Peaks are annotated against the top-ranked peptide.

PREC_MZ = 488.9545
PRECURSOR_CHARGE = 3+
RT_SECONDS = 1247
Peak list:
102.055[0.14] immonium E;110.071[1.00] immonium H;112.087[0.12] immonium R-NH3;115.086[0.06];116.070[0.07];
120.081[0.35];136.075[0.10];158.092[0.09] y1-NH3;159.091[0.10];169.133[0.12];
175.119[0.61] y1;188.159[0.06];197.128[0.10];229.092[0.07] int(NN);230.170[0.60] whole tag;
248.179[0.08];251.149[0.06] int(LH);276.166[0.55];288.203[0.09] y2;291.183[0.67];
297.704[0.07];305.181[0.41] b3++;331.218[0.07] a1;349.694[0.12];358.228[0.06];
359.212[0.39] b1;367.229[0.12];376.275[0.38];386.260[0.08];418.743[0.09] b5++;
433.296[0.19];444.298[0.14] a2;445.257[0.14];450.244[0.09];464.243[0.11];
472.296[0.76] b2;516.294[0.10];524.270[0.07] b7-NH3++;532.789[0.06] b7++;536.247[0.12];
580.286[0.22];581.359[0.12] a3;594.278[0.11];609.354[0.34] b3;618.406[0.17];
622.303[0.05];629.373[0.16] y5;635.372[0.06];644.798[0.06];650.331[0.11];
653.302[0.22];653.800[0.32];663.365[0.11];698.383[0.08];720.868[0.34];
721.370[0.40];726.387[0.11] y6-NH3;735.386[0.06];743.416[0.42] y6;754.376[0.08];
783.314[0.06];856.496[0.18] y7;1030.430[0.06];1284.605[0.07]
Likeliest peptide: [+229.1629]-ELHLNNNLLR
Confidence in the match: 0.99
Modified residues: a TMT 6/10/11-plex tag on the N-terminus
Molecular formula: C61[13C]4H110N19[15N]O18
Precursor mass error: +0.4 ppm
Matched intensity: 49%
Bonds covered: 8 of 9
Protein: poly(A)-specific ribonuclease (CNOT6, A0A8V0YRF3)
Position in protein: 114-123
Observed mass: 1463.842 Da
Order not fixed by the main ion series: none

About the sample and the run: Sample organism: Gallus gallus. The sample: strain: specific-pathogen-free chicken; material: bursa of Fabricius; fraction: 8. Proteins were cut into peptides with trypsin. The instrument was Q Exactive Plus, and the fragmentation method was HCD.